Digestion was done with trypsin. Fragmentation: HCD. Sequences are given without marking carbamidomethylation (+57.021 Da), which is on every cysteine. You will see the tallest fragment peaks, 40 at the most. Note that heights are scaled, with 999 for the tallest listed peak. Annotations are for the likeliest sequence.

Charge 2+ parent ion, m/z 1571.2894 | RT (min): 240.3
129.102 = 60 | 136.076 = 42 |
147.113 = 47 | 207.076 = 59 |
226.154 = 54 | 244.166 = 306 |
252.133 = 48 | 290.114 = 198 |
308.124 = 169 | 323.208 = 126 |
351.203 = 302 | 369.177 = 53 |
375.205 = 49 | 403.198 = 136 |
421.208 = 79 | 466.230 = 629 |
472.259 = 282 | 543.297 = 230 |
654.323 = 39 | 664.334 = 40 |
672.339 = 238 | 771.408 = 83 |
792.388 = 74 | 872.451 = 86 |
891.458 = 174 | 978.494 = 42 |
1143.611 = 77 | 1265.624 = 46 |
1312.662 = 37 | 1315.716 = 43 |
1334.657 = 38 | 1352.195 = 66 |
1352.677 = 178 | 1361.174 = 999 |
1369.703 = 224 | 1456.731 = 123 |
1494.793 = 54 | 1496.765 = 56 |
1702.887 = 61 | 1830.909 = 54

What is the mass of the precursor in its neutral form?
First m/z − 1.00728, then × 2: 3140.564 Da.

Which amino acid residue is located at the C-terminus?
Lysine, written K.

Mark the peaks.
[(129.102, "y1-H2O+"), (136.076, "Y immonium"), (147.113, "y1+"), (207.076, "b1+"), (226.154, "y2-H2O+"), (244.166, "y2+"), (252.133, "int(PPG)"), (290.114, "b2-H2O+"), (308.124, "b2+"), (351.203, "int(PPGV)"), (369.177, "int(PGVD)"), (375.205, "y3+"), (403.198, "b3-H2O+"), (421.208, "b3+"), (466.230, "int(PPGVD)"), (472.259, "y4+"), (543.297, "y5+"), (654.323, "b6-H2O+"), (672.339, "b6+"), (771.408, "b7+"), (872.451, "y8+"), (1143.611, "y11+"), (1312.662, "y26++"), (1352.677, "y13-NH3+"), (1361.174, "y27++"), (1369.703, "y13+"), (1456.731, "y14+"), (1830.909, "y18+")]

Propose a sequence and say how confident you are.
  [Carbamyl]-YTLPPGVDPTQVSSSLSPEGTLTVEAPMPK - 99%